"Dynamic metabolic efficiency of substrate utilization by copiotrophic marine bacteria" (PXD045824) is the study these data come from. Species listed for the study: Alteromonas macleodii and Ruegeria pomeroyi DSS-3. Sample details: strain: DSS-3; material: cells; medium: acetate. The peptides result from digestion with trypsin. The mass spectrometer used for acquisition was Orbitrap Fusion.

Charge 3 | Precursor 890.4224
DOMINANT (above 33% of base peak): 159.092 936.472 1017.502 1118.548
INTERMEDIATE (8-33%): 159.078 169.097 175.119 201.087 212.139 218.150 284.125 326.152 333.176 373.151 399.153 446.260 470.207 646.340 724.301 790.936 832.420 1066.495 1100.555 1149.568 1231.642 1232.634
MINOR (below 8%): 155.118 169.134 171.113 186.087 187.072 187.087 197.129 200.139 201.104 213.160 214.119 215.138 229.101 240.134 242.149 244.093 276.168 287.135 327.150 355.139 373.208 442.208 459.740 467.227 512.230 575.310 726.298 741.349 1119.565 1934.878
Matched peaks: [(159.078, "a2"), (159.092, "immonium W"), (169.097, "internal PA"), (186.087, "internal GQ"), (187.072, "b2"), (197.129, "internal LT-H2O"), (200.139, "y2-H2O"), (201.087, "internal AE"), (201.104, "internal PM-CO"), (215.138, "internal LT"), (218.150, "y2"), (229.101, "internal PM"), (242.149, "internal GAL"), (284.125, "internal PAD"), (287.135, "internal TGQ"), (326.152, "internal PPM"), (333.176, "y3"), (355.139, "b3-H2O"), (373.151, "b3"), (399.153, "internal PADD"), (442.208, "a4"), (446.260, "y4"), (470.207, "b4"), (512.230, "internal WPPM"), (575.310, "y5"), (646.340, "y6"), (832.420, "y7"), (1017.502, "y9"), (1118.548, "y10"), (1231.642, "y11")]
Proposed sequence: ADWPPMPADDLTGALTGQWAEIDAK
Conf.: near certain, 99%
Could also be: n/a
Molecular formula: C119H177N29O39S
Monoisotopic mass: 2668.2479 Da
Error: -1.0 ppm
Bond coverage: 12 of 24
Protein: 2-oxoglutarate dehydrogenase E1 component (sucA, Q5LXC7)
Taxon: Ruegeria pomeroyi
Measured neutral mass: 2668.245 Da
Residues the ladder does not order: A1-D2, P5-A14, G17-Q18, A24-K25